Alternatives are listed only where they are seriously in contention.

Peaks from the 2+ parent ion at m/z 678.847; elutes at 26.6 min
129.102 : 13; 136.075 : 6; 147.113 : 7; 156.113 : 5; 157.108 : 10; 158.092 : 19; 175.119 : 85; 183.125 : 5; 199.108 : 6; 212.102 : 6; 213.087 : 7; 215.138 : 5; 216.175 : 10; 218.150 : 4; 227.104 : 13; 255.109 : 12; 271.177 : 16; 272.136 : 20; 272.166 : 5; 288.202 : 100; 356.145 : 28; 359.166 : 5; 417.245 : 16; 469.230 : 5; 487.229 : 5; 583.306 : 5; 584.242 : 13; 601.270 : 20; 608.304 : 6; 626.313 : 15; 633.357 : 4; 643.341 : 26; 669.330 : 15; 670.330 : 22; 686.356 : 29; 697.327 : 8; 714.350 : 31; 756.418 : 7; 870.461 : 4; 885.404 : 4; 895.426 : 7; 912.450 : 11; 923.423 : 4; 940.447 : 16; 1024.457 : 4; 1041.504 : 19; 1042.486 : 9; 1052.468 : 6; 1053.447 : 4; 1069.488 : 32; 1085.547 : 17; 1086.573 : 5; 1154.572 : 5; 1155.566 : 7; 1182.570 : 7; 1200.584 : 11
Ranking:
* RDSQNIPEELR (confidence 99%)
Monoisotopic mass: 1355.6793 Da; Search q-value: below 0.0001; Organism: Proteus mirabilis; Neutral mass: 1355.679 Da
Peak identities: 157.108 is y1-H2O, 158.092 is y1-NH3, 175.119 is y1, 199.108 is int(PE-CO), 227.104 is int(PE), 255.109 is b2-NH3, 271.177 is y2-NH3, 272.136 is b2, 288.202 is y2, 356.145 is int(PEE), 359.166 is b3, 417.245 is y3, 469.230 is int(IPEE), 487.229 is b4, 584.242 is b5-NH3, 601.270 is b5, 626.313 is y5-NH3, 643.341 is y5, 670.330 is p-NH3^2, 686.356 is a6, 697.327 is b6-NH3, 714.350 is b6, 756.418 is y6, 870.461 is y7, 912.450 is a8, 923.423 is b8-NH3, 940.447 is b8, 1052.468 is b9-NH3, 1069.488 is b9, 1085.547 is y9, 1154.572 is a10, 1182.570 is b10, 1200.584 is y10

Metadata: Species in the dataset: Candida albicans and Proteus mirabilis HI4320. Sample conditions: strain: HI4320; medium: KBM cell culture medium; treatment: none (unconditioned medium); time: 5 h. Protease: trypsin. The instrument was Q Exactive HF.